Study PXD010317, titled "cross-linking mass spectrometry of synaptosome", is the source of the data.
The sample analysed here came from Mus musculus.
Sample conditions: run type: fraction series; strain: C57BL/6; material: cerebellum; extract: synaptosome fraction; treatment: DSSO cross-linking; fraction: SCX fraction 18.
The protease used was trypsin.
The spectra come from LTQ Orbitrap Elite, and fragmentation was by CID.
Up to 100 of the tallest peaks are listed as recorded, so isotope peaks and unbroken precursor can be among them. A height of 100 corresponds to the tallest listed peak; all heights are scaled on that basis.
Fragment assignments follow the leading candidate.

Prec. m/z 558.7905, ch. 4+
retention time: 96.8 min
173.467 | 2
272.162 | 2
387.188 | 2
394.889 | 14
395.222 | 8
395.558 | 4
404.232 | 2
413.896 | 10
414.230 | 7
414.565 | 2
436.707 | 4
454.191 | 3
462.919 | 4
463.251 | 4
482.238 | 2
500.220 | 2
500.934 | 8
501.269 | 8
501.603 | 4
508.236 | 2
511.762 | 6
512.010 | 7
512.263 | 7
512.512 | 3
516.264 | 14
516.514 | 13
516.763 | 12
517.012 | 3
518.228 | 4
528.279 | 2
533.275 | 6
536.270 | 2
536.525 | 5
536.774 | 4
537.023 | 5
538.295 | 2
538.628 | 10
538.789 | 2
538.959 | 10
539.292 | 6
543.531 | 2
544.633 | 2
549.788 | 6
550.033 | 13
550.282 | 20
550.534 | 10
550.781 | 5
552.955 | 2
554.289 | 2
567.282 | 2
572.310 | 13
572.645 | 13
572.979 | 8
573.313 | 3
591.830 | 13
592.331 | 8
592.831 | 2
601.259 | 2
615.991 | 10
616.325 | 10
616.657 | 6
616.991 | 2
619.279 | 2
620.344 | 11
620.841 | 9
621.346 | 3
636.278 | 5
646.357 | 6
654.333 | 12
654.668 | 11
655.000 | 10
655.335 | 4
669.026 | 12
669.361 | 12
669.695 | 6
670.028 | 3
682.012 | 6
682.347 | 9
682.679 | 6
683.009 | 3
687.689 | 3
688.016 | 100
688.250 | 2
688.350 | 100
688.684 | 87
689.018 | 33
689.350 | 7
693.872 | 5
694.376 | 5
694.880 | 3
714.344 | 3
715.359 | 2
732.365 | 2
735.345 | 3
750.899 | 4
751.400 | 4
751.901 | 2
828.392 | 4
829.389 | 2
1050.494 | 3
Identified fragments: [(591.830, "y11++"), (394.889, "y11+++"), (620.344, "y12++"), (413.896, "y12+++"), (693.872, "y13++"), (462.919, "y13+++"), (750.899, "y14++"), (500.934, "y14+++"), (538.628, "y15+++"), (572.310, "y16+++"), (615.991, "y17+++"), (654.333, "y18+++"), (688.016, "y19+++"), (516.264, "y19++++"), (272.162, "b3"), (387.188, "b4"), (518.228, "b5"), (619.279, "b6"), (732.365, "b7"), (1050.494, "b10"), (500.220, "b5-H2O"), (714.344, "b7-H2O"), (828.392, "b8-H2O"), (554.289, "parent-H2O++++"), (395.222, "y11+++ isotope"), (395.558, "y11+++ 2nd isotope"), (414.230, "y12+++ isotope"), (414.565, "y12+++ 2nd isotope"), (463.251, "y13+++ isotope"), (501.269, "y14+++ isotope"), (501.603, "y14+++ 2nd isotope"), (516.514, "y19++++ isotope"), (516.763, "y19++++ 2nd isotope"), (517.012, "y19++++ 3rd isotope"), (538.959, "y15+++ isotope"), (539.292, "y15+++ 2nd isotope"), (572.645, "y16+++ isotope"), (572.979, "y16+++ 2nd isotope"), (573.313, "y16+++ 3rd isotope"), (592.331, "y11++ isotope"), (592.831, "y11++ 2nd isotope"), (616.325, "y17+++ isotope"), (616.657, "y17+++ 2nd isotope"), (616.991, "y17+++ 3rd isotope"), (620.841, "y12++ isotope"), (621.346, "y12++ 2nd isotope"), (654.668, "y18+++ isotope"), (655.000, "y18+++ 2nd isotope"), (655.335, "y18+++ 3rd isotope"), (688.350, "y19+++ isotope"), (688.684, "y19+++ 2nd isotope"), (689.018, "y19+++ 3rd isotope"), (694.376, "y13++ isotope"), (694.880, "y13++ 2nd isotope"), (751.400, "y14++ isotope"), (751.901, "y14++ 2nd isotope"), (829.389, "b8-H2O isotope")]
Ranked matches:
- AVTN[+0.9840]MTLNFGPQHPAAHGVLR, confident, 98%
Molecular formula: C98H154N30O28S; Monoisotopic mass: 2231.1270 Da; Share of listed intensity explained: 75%; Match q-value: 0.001; From protein: NADH dehydrogenase [ubiquinone] iron-sulfur protein 2, mitochondrial (Ndufs2, Q91WD5); Order taken from the database: A1-V2, P11-R21